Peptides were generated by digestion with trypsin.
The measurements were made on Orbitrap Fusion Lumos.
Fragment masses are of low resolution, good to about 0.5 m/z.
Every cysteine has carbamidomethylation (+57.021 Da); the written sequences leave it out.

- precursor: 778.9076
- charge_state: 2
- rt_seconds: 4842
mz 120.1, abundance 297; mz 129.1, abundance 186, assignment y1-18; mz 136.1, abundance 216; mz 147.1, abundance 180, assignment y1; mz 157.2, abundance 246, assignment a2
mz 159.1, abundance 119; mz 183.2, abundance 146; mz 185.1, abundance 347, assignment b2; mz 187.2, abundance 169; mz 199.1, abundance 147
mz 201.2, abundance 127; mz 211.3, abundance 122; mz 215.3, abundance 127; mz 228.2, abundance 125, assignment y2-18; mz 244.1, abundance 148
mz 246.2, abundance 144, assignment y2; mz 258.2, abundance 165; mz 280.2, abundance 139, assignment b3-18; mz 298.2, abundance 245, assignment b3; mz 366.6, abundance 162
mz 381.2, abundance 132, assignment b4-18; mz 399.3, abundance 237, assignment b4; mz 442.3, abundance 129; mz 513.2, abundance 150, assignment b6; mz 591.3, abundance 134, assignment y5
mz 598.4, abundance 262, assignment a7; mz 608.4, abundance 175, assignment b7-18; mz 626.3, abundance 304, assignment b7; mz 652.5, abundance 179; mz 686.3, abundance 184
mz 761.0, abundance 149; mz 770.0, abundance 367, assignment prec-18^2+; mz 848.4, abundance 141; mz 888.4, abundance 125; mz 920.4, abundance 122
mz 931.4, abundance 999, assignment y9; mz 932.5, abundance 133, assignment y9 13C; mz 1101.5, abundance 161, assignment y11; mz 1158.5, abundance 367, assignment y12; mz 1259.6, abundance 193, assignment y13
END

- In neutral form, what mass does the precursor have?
  Using (m/z − 1.00728) × 2, the mass is 1555.801 Da.

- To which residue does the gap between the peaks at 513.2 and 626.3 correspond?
  A difference of 113.1 is observed; it matches leucine or isoleucine (L/I), residue mass 113.1.

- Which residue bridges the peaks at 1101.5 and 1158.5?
  Here the gap is 57.0, a match for glycine (G) with its residue mass of 57.0.

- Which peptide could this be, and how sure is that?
  1. SPLTGGLPATATEDVK, probable

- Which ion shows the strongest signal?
  You are looking at y9 at m/z 931.4, which corresponds to the last 9 residues (PATATEDVK), charge 1+.

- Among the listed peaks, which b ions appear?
  b2, b3, b4, b6 and b7.